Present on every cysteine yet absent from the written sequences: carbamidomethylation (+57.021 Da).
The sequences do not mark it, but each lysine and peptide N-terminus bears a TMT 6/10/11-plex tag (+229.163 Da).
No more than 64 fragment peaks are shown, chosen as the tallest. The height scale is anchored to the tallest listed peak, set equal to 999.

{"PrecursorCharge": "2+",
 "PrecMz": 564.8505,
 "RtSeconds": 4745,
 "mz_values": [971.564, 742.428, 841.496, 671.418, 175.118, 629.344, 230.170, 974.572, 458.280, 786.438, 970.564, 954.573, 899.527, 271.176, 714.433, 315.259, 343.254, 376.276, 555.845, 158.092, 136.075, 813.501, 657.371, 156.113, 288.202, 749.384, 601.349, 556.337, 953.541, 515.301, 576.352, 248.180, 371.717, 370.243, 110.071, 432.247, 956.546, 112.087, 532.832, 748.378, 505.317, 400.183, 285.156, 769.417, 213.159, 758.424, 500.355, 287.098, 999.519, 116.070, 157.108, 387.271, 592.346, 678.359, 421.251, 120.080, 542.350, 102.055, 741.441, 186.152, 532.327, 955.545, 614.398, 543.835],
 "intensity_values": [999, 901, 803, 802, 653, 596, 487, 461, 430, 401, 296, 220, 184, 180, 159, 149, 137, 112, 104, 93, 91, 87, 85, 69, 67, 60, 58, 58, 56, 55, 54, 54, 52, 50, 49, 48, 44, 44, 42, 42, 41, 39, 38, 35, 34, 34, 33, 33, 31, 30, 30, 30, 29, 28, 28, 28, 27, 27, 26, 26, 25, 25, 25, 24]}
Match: IDGNLVIR - high, 99%
Modifications: only the fixed ones
Formula: C47[13C]4H90N13[15N]O14
Precursor mass error: -0.1 ppm
Bond coverage: 7 of 7
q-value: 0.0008
Measured neutral mass: 1127.686 Da
Assignments: y1 +R 175.118; y2 +I 288.202; y3 +V 387.271; y4 +L 500.355; y5 +N 614.398; y6 +G 671.418; y7 +D 786.438; b1 +I 343.254; b2 +D 458.280; b3 +G 515.301; b4 +N 629.344; b5 +L 742.428; b6 +V 841.496; b7 +I 954.573; y1-H2O 157.108; y1-NH3 158.092; y2-NH3 271.176; y3-NH3 370.243; y7-NH3 769.417; a1 315.259; a4 601.349; a5 714.433; a6 813.501; precursor-H2O^2 555.845; precursor-NH3^2 556.337; internal LV 213.159; internal GNL 285.156; internal DGN 287.098; internal DGNL 400.183; imm. R-NH3 112.087; tag ion 230.170

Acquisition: The sample analysed here came from Felis catus. The sample: material: kidney cortex. Protease for the digest: trypsin. The data come from Orbitrap Fusion Lumos.